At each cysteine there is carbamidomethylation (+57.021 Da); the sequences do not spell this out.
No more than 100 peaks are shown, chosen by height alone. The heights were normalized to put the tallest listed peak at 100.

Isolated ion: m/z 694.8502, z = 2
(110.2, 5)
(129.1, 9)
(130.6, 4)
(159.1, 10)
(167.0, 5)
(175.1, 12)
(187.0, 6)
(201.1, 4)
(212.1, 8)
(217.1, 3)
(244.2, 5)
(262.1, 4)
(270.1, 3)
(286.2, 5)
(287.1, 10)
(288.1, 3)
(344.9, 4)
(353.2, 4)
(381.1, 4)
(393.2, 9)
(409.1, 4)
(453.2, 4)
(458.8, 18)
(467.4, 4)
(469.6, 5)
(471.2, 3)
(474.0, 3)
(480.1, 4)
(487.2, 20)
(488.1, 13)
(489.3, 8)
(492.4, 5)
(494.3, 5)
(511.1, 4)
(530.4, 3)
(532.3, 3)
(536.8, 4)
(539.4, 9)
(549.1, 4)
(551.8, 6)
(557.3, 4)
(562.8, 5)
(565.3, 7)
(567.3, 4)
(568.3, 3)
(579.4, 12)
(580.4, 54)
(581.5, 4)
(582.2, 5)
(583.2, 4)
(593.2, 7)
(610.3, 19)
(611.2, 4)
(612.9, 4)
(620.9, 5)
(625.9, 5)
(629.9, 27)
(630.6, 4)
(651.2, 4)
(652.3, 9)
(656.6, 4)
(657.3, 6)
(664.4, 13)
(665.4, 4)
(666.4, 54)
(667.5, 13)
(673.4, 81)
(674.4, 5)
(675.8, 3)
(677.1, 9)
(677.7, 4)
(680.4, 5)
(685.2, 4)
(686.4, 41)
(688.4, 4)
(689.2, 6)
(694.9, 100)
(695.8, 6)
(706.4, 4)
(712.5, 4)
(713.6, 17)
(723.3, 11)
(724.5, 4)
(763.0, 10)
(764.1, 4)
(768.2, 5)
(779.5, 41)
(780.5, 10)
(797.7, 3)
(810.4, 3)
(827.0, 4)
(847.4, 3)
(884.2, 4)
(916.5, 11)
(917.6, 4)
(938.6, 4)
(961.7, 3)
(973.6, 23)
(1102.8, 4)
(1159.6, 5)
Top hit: (carb)-SVGEGHISSVAFR
ID confidence: 0.90
Modifications: carbamylation on the N-terminus
Error: +1.0 ppm
Explained intensity: 39%
Measured neutral mass: 1387.686 Da
Residues whose order the peaks leave open: A11-F12
Annotation:
* 175.1 = y1 +R
* 393.2 = y3 +AF
* 492.4 = y4 +V
* 579.4 = y5 +S
* 666.4 = y6 +S
* 779.5 = y7 +I
* 916.5 = y8 +H
* 458.8 = y8^2+
* 973.6 = y9 +G
* 487.2 = y9^2+
* 1159.6 = y11 +GE
* 580.4 = y11^2+
* 629.9 = y12^2+ +V
* 287.1 = b3 +(carb)-SVG
* 610.3 = b6 +EGH
* 723.3 = b7 +I
* 810.4 = b8 +S
* 212.1 = b2-H2O
* 582.2 = a6
* 110.2 = imm. H
* 611.2 = b6 isotope
* 667.5 = y6 isotope
* 724.5 = b7 isotope
* 780.5 = y7 isotope
* 917.6 = y8 isotope

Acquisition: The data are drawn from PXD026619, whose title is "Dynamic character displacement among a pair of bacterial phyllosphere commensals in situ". Species listed for the study: Rhizobium sp. Leaf68 and Sphingomonas sp. Leaf257. Proteolytic enzyme: trypsin. The mass spectrometer used was Orbitrap Fusion, with HCD as the fragmentation method. Fragment m/z values are accurate only to about 0.5.